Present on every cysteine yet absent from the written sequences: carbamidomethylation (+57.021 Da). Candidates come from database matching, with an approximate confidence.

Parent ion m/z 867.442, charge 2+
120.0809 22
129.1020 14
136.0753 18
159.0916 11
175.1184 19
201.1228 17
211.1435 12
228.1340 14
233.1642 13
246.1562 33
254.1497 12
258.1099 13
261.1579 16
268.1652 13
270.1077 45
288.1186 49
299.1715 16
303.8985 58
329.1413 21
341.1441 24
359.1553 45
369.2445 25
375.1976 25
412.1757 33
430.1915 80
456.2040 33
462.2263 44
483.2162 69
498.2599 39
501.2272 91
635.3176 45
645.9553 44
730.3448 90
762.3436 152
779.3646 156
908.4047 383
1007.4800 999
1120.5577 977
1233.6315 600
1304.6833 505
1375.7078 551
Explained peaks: y1+ +R 175.12, y2+ +A 246.16, y3+ +E 375.20, y4+ +S 462.23, y6+ +W[Dioxidation]V 779.36, y7+ +E 908.40, y8+ +V 1007.48, y9+ +L 1120.56, y10+ +L 1233.63, y11+ +A 1304.68, y12+ +A 1375.71, b3+ +DTA 288.12, b4+ +A 359.16, b5+ +A 430.19, b6+ +A 501.23, y6-NH3+ 762.34, b3-H2O+ 270.11, b4-H2O+ 341.14, b5-H2O+ 412.18, b6-H2O+ 483.22, imm W 159.09
Candidates, best first: {"DTAAAALLVEW[Dioxidation]VSEAR": "high, 90%"}
Mods: dioxidation on W11 | Molecular formula: C75H120N20O27 | Theoretical neutral mass: 1732.8632 Da | Matched intensity: 90% | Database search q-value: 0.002 | Source protein: MICOS complex subunit MIC60 (PPAR00522_LOCUS10287, A0A6U0VF67) | Stretches of unproven order: D1-A3, W11-V12

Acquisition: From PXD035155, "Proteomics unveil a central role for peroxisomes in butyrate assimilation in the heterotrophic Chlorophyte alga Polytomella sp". Species of origin: Polytomella sp. SAG 198.80. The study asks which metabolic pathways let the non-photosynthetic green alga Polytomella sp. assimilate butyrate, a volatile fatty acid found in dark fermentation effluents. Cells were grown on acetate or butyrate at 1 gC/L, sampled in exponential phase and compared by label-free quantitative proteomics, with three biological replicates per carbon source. Sample conditions: strain: SAG 198.80; material: cells; medium: HAP medium with acetate (1 gC/L); time: exponential growth phase. Cleavage enzyme: trypsin. Recorded on Q Exactive HF.